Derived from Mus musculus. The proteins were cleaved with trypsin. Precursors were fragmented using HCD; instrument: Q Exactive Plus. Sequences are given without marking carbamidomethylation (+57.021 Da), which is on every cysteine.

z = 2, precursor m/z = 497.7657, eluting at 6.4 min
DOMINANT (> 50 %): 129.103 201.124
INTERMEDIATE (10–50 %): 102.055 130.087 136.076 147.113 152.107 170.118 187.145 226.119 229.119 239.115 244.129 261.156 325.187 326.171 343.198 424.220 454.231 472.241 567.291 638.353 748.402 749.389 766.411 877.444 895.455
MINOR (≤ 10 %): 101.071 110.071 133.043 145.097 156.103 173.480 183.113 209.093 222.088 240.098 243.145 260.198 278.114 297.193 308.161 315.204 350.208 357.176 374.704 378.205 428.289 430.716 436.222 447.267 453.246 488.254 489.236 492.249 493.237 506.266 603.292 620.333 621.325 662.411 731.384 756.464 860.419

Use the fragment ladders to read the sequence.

The neutral mass is 993.517 Da for the 2+ precursor at m/z 497.7657.

With water plus a proton (19.018) as the starting point, the y ladder from the C-terminus reads:
y1 147.113: +128.095 = K
y2 261.156: +114.043 = N
y3 424.220: +163.064 = Y
y(n) 638.353: +214.133 = perhaps L/I + T (order unknown)
y(n) 766.411: +128.058 = Q
y(n) 895.455: +129.044 = E
Remaining mass between the last y ion and MH+: 99.07 = V

We read the b series from the N-terminus, starting from a proton (1.007):
b2 229.119: +228.112 = perhaps D + L/I, or E + V, or M + P (order unknown)
b3 357.176: +128.057 = Q

Partial sequence: VEQ[214.133]YNK.

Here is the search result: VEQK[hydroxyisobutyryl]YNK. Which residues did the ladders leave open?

214.133: K[hydroxyisobutyryl], 214.132 by calculation
Calculated mass 993.513 Da; observed 993.517 Da.

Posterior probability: 90%
Labelled peaks:
| m/z | ion |
|---|---|
| 101.071 | imm(Q) |
| 102.055 | imm(E) |
| 129.103 | y1-H2O |
| 130.087 | y1-NH3 |
| 136.076 | imm(Y) |
| 147.113 | y1 |
| 201.124 | a2 |
| 229.119 | b2 |
| 243.145 | y2-H2O |
| 244.129 | y2-NH3 |
| 261.156 | y2 |
| 278.114 | YN internal |
| 315.204 | QK[hydroxyisobutyryl]-CO internal |
| 343.198 | QK[hydroxyisobutyryl] internal |
| 350.208 | K[hydroxyisobutyryl]Y-CO internal |
| 357.176 | b3 |
| 378.205 | K[hydroxyisobutyryl]Y internal |
| 424.220 | y3 |
| 454.231 | EQK[hydroxyisobutyryl]-H2O internal |
| 472.241 | EQK[hydroxyisobutyryl] internal |
| 492.249 | K[hydroxyisobutyryl]YN internal |
| 621.325 | y4-NH3 |
| 638.353 | y4 |
| 749.389 | y5-NH3 |
| 766.411 | y5 |
| 877.444 | y6-H2O |
| 895.455 | y6 |